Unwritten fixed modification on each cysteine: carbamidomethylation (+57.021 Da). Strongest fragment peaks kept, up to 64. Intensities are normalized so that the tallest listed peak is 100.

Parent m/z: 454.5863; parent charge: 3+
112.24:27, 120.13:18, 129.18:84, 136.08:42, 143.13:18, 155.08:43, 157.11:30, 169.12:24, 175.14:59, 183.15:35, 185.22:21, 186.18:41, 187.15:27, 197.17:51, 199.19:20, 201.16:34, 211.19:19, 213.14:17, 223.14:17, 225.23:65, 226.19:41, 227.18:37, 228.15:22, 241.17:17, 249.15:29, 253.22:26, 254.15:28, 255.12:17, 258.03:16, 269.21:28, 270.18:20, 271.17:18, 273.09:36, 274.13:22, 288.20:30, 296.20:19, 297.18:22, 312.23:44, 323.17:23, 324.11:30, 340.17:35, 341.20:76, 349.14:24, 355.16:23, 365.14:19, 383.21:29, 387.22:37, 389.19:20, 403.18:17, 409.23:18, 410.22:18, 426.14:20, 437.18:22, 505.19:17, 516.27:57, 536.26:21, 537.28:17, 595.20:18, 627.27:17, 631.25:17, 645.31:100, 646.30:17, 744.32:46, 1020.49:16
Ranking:
1. GVGQYLVEEVIR (prob. 99%)
Modifications: none | Share of listed intensity explained: 34% | Cleavages seen: 9 of 11 | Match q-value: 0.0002 | Observed mass: 1360.737 Da | Order not fixed by the main ion series: G1-V2, G3-Q4
Peaks accounted for: 129.18 (a2), 136.08 (imm(Y)), 157.11 (b2), 175.14 (y1), 186.18 (a3), 288.20 (y2), 323.17 (y5++), 324.11 (b4-H2O), 387.22 (y3), 505.19 (b5), 516.27 (y4), 627.27 (y5-H2O), 645.31 (y5), 646.30 (y5 iso1), 744.32 (y6), 1020.49 (y8)

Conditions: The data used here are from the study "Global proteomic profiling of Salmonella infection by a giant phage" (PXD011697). Derived from Salmonella phage SPN3US. Conditions of this sample: material: cells; medium: M9CA medium with glucose. The proteins were cleaved with trypsin. The mass spectrometer was Orbitrap Fusion Lumos. Fragment masses are of low resolution, good to about 0.5 m/z.